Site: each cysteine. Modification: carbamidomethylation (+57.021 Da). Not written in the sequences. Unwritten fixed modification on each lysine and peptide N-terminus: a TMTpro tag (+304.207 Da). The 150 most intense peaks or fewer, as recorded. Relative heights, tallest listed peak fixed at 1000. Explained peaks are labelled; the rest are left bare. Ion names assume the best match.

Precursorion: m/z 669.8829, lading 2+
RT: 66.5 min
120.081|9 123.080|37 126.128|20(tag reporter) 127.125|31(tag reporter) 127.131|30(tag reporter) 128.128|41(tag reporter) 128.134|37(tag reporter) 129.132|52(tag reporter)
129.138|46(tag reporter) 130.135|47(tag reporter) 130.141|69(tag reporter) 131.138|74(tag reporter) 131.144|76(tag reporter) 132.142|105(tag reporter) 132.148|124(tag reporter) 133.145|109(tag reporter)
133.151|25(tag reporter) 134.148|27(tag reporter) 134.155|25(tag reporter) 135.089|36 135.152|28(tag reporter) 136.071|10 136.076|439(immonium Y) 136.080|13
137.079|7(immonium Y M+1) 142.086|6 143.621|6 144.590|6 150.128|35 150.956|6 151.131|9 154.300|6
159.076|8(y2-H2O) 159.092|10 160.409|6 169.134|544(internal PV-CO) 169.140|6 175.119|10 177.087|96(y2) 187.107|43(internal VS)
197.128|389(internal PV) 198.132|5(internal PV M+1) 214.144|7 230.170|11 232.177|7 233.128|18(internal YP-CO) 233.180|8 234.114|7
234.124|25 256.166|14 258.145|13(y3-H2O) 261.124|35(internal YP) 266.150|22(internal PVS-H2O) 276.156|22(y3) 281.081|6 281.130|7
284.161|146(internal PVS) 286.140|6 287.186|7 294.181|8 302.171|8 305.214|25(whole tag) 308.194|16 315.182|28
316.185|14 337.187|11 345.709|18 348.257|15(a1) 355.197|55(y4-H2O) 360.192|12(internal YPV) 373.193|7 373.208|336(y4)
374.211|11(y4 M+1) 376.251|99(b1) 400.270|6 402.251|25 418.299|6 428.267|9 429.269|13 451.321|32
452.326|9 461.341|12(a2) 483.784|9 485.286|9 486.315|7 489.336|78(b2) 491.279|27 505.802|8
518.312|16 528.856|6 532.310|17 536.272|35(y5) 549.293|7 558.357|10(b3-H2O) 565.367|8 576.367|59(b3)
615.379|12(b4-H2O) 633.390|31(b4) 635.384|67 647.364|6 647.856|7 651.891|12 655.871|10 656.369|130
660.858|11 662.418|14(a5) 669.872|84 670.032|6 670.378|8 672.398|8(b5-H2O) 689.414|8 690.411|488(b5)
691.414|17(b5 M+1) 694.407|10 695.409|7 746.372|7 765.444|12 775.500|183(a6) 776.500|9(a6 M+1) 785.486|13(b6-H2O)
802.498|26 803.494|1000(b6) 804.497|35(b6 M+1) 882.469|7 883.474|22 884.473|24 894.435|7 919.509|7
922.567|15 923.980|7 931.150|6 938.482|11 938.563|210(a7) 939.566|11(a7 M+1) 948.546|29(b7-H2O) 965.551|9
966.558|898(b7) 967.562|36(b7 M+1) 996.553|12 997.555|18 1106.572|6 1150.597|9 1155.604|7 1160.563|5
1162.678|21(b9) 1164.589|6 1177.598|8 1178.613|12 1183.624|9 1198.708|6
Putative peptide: ALSGGLYPVSA (prob. 99%)
Modified residues: only the fixed ones; Calculated mass: 1337.7516 Da; Mass error: -0.2 ppm; Intensity explained: 84%; Backbone bonds with an ion: 9 of 10; From protein: Ornithine aminotransferase, mitochondrial (Oat, P29758); Location: 293-303; Species: Mus musculus; Cleavage: one end was not made by the enzyme; Order not fixed by the main ion series: S10-A11

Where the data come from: The sample was prepared from Mus musculus. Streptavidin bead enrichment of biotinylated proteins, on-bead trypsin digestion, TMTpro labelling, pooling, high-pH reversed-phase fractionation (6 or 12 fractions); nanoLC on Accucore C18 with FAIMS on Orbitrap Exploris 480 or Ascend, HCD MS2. The sample: extract: streptavidin-enriched biotinylated proteins; fraction: fraction 7. Digestion protease: trypsin. Fragmentation was carried out by HCD.